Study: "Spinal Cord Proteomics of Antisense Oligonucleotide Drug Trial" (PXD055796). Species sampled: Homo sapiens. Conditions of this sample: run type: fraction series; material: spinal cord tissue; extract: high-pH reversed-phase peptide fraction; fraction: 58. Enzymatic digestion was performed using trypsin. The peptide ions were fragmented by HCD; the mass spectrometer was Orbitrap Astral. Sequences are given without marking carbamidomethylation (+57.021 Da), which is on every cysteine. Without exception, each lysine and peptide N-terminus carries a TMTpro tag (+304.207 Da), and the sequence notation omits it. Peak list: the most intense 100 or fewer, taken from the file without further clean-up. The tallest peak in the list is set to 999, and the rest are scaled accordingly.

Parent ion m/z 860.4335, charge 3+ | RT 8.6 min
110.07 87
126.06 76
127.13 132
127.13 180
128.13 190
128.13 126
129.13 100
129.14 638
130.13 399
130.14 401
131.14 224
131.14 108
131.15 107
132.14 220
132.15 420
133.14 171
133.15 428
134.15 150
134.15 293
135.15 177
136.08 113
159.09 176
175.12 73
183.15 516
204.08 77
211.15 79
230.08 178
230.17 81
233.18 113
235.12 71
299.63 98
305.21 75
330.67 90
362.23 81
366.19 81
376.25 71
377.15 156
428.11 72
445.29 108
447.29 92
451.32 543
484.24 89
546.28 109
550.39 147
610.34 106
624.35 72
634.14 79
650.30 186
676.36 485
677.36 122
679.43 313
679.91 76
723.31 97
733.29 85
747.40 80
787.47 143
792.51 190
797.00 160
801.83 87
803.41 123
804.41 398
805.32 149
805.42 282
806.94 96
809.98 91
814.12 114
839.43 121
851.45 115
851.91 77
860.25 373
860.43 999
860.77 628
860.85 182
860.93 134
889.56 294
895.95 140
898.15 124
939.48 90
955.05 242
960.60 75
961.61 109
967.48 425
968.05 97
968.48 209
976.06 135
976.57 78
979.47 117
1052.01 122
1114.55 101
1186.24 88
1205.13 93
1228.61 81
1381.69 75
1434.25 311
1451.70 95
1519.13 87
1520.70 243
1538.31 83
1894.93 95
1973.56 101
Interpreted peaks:
mz,ion
451.32,y1 +K
550.39,y2 +V
679.43,y3 +E
792.51,y4 +I
889.56,y5 +P
445.29,y5²⁺
960.60,y6 +A
376.25,b1 +A
447.29,b2 +A
676.36,b4 +ND
747.40,b5 +A
804.41,b6 +G
967.48,b7 +Y
1114.55,b8 +F
610.34,y8-NH3²⁺
939.48,a7
860.43,parent³⁺
377.15,internal FND
136.08,immonium Y
305.21,whole tag
127.13,reporter ion
127.13,reporter ion
128.13,reporter ion
128.13,reporter ion
129.13,reporter ion
129.14,reporter ion
130.13,reporter ion
130.14,reporter ion
131.14,reporter ion
131.14,reporter ion
131.15,reporter ion
132.14,reporter ion
132.15,reporter ion
133.14,reporter ion
133.15,reporter ion
134.15,reporter ion
134.15,reporter ion
135.15,reporter ion
677.36,b4 M+1
805.42,b6 M+1
860.77,parent³⁺ M+1
968.48,b7 M+1
Interpretation: AANDAGYFNDEM(ox)APIEVK
Confidence: 0.99
Modifications: oxidation on M12
Error: -3.2 ppm
Cleavages seen: 13 of 17
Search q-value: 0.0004
Organism: Homo sapiens
Neutral mass: 2578.279 Da